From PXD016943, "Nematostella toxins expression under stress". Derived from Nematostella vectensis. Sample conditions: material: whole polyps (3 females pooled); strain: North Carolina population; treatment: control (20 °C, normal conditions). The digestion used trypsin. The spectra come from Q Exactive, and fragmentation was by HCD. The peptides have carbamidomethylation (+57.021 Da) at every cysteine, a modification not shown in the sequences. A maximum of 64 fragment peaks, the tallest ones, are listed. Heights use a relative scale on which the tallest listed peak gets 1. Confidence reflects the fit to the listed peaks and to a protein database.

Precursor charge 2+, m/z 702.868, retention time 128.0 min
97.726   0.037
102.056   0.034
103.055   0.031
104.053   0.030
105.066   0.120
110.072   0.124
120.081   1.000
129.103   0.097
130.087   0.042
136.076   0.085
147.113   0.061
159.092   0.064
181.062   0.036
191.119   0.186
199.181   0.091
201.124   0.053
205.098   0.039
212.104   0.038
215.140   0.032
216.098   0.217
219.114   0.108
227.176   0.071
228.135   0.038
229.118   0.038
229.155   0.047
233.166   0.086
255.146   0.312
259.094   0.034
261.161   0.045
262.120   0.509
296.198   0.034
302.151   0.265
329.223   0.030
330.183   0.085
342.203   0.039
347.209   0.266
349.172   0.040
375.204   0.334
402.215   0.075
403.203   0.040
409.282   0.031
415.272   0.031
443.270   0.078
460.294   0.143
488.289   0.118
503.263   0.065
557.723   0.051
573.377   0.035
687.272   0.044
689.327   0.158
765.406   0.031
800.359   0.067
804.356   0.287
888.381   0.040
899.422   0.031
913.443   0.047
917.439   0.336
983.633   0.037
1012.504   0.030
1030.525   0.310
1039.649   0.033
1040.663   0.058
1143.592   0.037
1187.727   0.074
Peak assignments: y(2) = 255.146 | y(3) = 402.215 | y(4) = 503.263 | y(6) = 689.327 | y(7) = 804.356 | y(8) = 917.439 | y(9) = 1030.525 | b(3) = 262.120 | b(4) = 375.204 | b(5) = 488.289 | y(8)-H2O = 899.422 | y(9)-H2O = 1012.504 | a(4) = 347.209 | a(5) = 460.294 | int. IL-CO = 199.181 | int. LD-CO = 201.124 | int. GF = 205.098 | int. IL = 227.176 | int. LD = 229.118 | int. FI-CO = 233.166 | int. FI = 261.161 | int. LLD = 342.203 | Imm-E = 102.056 | Imm-H = 110.072 | Imm-F = 120.081
Peptide matches:
* GGFILLDGETFHV	99%
Formula: C66H97N15O19
Monoisotopic mass: 1403.7085 Da
Intensity explained: 65%
Protein match: Methanethiol oxidase (NEMVEDRAFT_v1g105540, A7S5L3)
Position in protein: 155-167
Protein's organism: Nematostella vectensis
Specificity: one end was not made by the enzyme
Order not shown by the fragments: G1-F3, G8-E9, H12-V13